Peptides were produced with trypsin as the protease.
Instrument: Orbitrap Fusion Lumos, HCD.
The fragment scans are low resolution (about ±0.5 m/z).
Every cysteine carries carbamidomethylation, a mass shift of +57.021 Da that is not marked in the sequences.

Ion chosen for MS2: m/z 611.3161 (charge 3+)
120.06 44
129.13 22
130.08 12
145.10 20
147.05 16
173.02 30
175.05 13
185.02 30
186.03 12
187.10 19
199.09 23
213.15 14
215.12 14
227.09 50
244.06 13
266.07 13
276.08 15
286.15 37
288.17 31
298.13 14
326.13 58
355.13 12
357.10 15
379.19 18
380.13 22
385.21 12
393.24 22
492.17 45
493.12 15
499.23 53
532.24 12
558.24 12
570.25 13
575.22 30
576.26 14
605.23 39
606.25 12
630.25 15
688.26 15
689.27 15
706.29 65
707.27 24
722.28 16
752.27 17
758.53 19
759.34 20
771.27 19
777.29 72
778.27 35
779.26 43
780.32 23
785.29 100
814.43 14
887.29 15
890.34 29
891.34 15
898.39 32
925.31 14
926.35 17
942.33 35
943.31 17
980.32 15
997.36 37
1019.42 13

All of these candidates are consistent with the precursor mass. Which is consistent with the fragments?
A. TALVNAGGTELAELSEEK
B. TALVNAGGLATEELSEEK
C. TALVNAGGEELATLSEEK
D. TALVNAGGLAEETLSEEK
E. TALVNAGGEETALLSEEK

Answer: C
Looking at matched b and y ions, we get 11 for A, 10 for B, 15 for C, 12 for D and 13 for E.

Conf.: 0.99
Ions assigned: y7 (777.29) | y6 (706.29) | b5 (499.23) | y4 (492.17) | b16^2+ (779.26) | y5 (605.23) | b3 (286.15) | b10 (942.33) | y7 13C (778.27) | y10^2+ (575.22) | b2 (173.02) | y8 (890.34) | y6 13C (707.27) | y7-H2O (759.34) | a2 (145.10) | b10 13C (943.31) | y1 (147.05) | y8 13C (891.34) | y6-NH3 (689.27) | y6-H2O (688.26) | y2 (276.08) | y4 13C (493.12) | y9 (1019.42) | b6 (570.25) | b4 (385.21) | y5 13C (606.25)